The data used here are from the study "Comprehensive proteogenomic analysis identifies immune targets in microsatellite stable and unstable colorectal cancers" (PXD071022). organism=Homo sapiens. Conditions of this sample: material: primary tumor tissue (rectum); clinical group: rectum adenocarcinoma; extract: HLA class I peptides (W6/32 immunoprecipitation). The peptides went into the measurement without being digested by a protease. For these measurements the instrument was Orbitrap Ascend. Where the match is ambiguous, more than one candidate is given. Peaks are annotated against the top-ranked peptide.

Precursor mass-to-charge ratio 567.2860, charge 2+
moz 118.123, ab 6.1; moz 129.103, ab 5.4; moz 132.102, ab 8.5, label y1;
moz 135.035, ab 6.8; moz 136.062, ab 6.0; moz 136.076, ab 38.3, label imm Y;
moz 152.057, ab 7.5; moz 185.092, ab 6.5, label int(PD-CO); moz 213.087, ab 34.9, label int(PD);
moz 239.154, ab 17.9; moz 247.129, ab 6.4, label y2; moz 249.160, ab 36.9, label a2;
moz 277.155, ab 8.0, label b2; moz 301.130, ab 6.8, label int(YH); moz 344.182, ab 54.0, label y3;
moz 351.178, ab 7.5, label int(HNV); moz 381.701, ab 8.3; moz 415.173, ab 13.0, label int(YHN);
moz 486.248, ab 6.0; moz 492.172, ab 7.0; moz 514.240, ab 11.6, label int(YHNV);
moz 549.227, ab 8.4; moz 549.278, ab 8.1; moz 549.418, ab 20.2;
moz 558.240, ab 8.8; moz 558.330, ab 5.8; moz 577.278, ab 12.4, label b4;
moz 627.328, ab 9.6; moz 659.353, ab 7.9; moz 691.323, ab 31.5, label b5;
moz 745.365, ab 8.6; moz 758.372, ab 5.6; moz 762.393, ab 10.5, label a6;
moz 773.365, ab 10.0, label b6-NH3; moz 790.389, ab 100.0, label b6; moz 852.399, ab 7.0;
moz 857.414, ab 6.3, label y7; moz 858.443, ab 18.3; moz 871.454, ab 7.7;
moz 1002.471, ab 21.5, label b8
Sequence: YLYHNVPDL [very high]
Calculated mass: 1132.5553 Da | Precursor mass error: +1.9 ppm | Share of listed intensity explained: 69% | Bond coverage: 6 of 8 | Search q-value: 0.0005 | Neutral mass: 1132.557 Da